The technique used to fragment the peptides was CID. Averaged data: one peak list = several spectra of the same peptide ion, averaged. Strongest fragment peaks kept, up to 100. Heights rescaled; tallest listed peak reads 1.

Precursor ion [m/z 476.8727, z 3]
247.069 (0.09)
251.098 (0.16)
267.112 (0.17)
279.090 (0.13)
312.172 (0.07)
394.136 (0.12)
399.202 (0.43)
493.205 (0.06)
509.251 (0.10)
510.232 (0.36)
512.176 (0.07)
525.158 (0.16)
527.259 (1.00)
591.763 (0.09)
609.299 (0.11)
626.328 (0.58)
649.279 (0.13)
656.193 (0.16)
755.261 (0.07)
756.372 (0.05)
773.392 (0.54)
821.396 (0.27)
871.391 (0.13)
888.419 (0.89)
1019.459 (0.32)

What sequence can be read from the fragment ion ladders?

From precursor m/z 476.8727 and charge 3+, the neutral mass comes to 1427.596 Da.

The y series is read from the C-terminus and starts from water plus a proton (19.018):
y2 312.172: +293.154 = a gap that may be H + R (this step gives no order)
y3 399.202: +87.030 = S
y4 527.259: +128.057 = Q
y5 626.328: +99.069 = V
y6 773.392: +147.064 = F
y7 888.419: +115.027 = D
y8 1019.459: +131.040 = M
Whole peptide (MH+) minus the last y ion: 409.14 = an unassigned stretch

b series, N-terminal end first, starting from the mass of a proton (1.007):
b2 247.069: +246.062 = a gap that may be D + M (this step gives no order)
b(n) 656.193: +409.124 = an unassigned stretch

Between the cleavages of b 247.069 and y 1019.459, by the precursor mass: 163.08 = Y

What the steps support is <gap 246.062>YMDFVQS<gap 293.154>; they leave the rest open.

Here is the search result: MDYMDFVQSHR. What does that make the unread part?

MD weighs 246.067, for the gap of 246.062.
HR weighs 293.160, for the gap of 293.154.
The whole peptide comes to 1427.596 Da, against 1427.596 measured.

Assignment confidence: 0.99
Fragment annotation:
247.07: b2
251.10: int(DY-CO)
279.09: int(DY)
312.17: y2
394.14: int(MDF)
399.20: y3
493.21: int(MDFV)
509.25: y4-H2O
510.23: y8++
525.16: int(DYMD)
527.26: y4
591.76: y9++
609.30: y5-NH3
626.33: y5
649.28: y10++
656.19: b5
756.37: y6-NH3
773.39: y6
871.39: y7-NH3
888.42: y7
1019.46: y8